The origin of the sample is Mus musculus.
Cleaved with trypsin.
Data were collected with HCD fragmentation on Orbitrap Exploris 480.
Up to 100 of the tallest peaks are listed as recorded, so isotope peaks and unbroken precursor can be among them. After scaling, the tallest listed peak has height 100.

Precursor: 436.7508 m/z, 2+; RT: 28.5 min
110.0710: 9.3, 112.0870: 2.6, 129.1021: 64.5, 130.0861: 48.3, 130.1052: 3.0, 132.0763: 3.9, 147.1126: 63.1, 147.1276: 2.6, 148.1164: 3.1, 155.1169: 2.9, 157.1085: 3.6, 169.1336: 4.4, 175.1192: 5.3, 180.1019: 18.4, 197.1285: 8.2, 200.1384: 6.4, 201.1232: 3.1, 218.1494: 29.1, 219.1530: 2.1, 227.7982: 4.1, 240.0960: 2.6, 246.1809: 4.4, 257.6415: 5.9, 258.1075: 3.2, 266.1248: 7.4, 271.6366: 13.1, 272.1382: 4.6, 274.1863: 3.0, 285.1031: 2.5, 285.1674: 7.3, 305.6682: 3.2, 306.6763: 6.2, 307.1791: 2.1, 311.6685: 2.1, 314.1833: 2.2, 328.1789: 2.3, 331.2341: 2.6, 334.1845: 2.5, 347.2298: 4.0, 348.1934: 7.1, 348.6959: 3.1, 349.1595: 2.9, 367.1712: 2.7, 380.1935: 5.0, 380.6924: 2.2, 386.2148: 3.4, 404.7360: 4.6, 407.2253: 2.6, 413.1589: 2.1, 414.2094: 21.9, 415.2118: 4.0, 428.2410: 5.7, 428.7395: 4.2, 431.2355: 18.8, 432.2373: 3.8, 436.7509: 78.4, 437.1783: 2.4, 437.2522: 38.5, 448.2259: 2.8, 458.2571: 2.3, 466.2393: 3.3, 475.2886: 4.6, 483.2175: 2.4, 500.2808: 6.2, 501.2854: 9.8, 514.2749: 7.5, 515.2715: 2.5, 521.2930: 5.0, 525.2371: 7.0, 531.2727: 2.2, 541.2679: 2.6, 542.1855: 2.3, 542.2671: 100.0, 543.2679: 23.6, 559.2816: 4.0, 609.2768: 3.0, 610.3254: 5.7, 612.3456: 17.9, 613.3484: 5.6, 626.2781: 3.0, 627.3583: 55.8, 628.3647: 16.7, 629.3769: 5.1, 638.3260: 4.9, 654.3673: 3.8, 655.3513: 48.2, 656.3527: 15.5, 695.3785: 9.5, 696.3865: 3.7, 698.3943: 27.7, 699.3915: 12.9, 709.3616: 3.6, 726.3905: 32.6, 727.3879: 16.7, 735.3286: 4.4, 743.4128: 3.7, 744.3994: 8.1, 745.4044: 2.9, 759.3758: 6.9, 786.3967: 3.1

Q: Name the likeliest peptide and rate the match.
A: RQEQIAK [firm, 98%]

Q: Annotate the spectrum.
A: 147.1126 -> y1; 218.1494 -> y2; 331.2341 -> y3; 285.1674 -> b2; 414.2094 -> b3; 542.2671 -> b4; 271.6366 -> b4^2; 655.3513 -> b5; 328.1789 -> b5^2; 726.3905 -> b6; 129.1021 -> y1-H2O; 130.0861 -> y1-NH3; 200.1384 -> y2-H2O; 201.1232 -> y2-NH3; 525.2371 -> b4-NH3; 638.3260 -> b5-NH3; 709.3616 -> b6-NH3; 386.2148 -> a3; 514.2749 -> a4; 627.3583 -> a5; 698.3943 -> a6; 428.2410 -> prec-NH3^2; 436.7509 -> prec^2; 240.0960 -> int(QE-H2O); 258.1075 -> int(QE); 112.0870 -> immonium R-NH3; 130.1052 -> y1-H2O iso1; 148.1164 -> y1 iso1; 219.1530 -> y2 iso1; 272.1382 -> b4^2 iso1; 415.2118 -> b3 iso1; 428.7395 -> prec-NH3^2 iso1; 437.2522 -> prec^2 iso1; 543.2679 -> b4 iso1; 628.3647 -> a5 iso1; 656.3527 -> b5 iso1; 699.3915 -> a6 iso1; 727.3879 -> b6 iso1
Another precursor seems to contribute: IM(ox)HQTVK (2+), giving 246.1809 -> y2; 347.2298 -> y3; 475.2886 -> y4; 612.3456 -> y5; 759.3758 -> y6